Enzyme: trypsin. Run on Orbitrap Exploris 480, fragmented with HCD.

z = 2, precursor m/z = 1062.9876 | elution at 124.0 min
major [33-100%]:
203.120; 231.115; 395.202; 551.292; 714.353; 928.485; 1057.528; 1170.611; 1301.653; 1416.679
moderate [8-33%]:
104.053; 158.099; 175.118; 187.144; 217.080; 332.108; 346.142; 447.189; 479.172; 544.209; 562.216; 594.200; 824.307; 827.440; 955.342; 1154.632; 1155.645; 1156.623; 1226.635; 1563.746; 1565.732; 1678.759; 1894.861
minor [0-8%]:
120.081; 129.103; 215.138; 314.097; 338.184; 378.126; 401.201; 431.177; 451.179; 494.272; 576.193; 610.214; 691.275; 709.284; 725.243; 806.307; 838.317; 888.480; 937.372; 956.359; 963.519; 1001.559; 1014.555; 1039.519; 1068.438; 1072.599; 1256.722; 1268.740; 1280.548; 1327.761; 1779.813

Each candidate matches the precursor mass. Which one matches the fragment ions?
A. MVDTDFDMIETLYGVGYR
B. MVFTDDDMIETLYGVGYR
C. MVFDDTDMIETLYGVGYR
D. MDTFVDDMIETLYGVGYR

Choose A, MVDTDFDMIETLYGVGYR. Matched b and y ions stand at 24 for A, 18 for B, 18 for C and 16 for D.

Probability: 0.99
Annotation:
| m/z | ion |
|---|---|
| 104.053 | imm M |
| 120.081 | imm F |
| 175.118 | y1 |
| 187.144 | internal-TL-CO |
| 203.120 | a2 |
| 215.138 | internal-TL |
| 217.080 | internal-DT |
| 231.115 | b2 |
| 314.097 | internal-DTD-H2O |
| 332.108 | internal-DTD |
| 338.184 | y2 |
| 346.142 | b3 |
| 378.126 | internal-DFD |
| 395.202 | y3 |
| 431.177 | internal-VDTD |
| 447.189 | b4 |
| 479.172 | internal-DTDF |
| 494.272 | y4 |
| 544.209 | b5-H2O |
| 551.292 | y5 |
| 562.216 | b5 |
| 691.275 | b6-H2O |
| 709.284 | b6 |
| 714.353 | y6 |
| 806.307 | b7-H2O |
| 824.307 | b7 |
| 827.440 | y7 |
| 928.485 | y8 |
| 955.342 | b8 |
| 1039.519 | y9-H2O |
| 1057.528 | y9 |
| 1068.438 | b9 |
| 1170.611 | y10 |
| 1301.653 | y11 |
| 1416.679 | y12 |
| 1563.746 | y13 |
| 1678.759 | y14 |
| 1779.813 | y15 |
| 1894.861 | y16 |
Likely interfering peptide: ISPSGADGLAALALADAAVQSVK/2 at m/z 1063.08, with y9 888.480, y10 1001.559, y11 1072.599, y13 1256.722, y14 1327.761